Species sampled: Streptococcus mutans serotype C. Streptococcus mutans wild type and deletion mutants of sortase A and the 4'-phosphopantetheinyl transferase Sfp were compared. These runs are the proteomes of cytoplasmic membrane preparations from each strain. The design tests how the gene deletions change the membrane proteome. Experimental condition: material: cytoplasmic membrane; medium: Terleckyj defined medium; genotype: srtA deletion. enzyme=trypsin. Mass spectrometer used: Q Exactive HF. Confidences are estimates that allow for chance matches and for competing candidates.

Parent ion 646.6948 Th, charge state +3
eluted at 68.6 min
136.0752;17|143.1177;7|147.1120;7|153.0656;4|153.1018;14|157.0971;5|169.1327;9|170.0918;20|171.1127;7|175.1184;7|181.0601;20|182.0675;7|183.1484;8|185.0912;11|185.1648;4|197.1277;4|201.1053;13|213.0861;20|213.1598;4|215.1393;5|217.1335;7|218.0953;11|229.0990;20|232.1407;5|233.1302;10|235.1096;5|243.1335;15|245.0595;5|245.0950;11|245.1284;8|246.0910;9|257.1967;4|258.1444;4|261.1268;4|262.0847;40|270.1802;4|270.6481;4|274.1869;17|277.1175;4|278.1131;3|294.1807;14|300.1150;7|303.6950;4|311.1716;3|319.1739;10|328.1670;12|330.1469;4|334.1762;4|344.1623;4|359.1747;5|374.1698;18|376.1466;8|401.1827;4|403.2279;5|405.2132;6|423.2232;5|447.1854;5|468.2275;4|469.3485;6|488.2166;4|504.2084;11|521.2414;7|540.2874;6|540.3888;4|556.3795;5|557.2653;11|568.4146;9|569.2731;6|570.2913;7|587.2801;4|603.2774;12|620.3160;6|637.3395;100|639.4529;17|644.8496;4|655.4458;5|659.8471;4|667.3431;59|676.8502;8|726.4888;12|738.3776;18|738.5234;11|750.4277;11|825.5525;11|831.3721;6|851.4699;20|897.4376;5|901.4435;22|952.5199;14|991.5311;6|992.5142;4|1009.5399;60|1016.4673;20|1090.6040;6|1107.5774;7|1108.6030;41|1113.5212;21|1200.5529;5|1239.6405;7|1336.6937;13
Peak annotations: Y immonium at 136.0752, y(1) at 147.1120, b(2) at 257.1967, internal AVS at 258.1444, internal VVA at 270.1802, y(2) at 294.1807, y(5)^2 at 334.1762, internal PFE at 374.1698, internal PDY at 376.1466, y(3)-H2O at 405.2132, y(3) at 423.2232, internal PDYA at 447.1854, b(4) at 469.3485, internal PFEF at 521.2414, y(9)^2 at 557.2653, b(5) at 568.4146, y(4) at 570.2913, b(6) at 639.4529, y(5) at 667.3431, y(6) at 738.3776, b(7) at 738.5234, b(8) at 825.5525, y(7) at 901.4435, y(8) at 1016.4673, y(9) at 1113.5212, y(10) at 1200.5529
Peptide call: KKLVVAVSPDYAPFEFK [secure]
Mods: none; Formula: C94H144N20O24; Monoisotopic mass: 1937.0662 Da; Precursor error: -1.9 ppm; Intensity explained: 29%; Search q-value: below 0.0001; Source protein: Transporter substrate-binding domain-containing protein (IGS65_004040, A0AAX1K640); Position in protein: 38-54; Taxon: Streptococcus mutans
Probably co-isolated: NMIEVPM(ox)VGTTIPHEVR, charge 3, m/z 646.99; its peaks: y(1) at 175.1184, b(2) at 246.0910, y(2) at 274.1869, b(3) at 359.1747, y(3) at 403.2279, b(4) at 488.2166, y(4) at 540.2874, b(5) at 587.2801, y(5) at 637.3395, y(6) at 750.4277, b(7) at 831.3721, y(7) at 851.4699, y(8) at 952.5199, y(9) at 1009.5399, y(10) at 1108.6030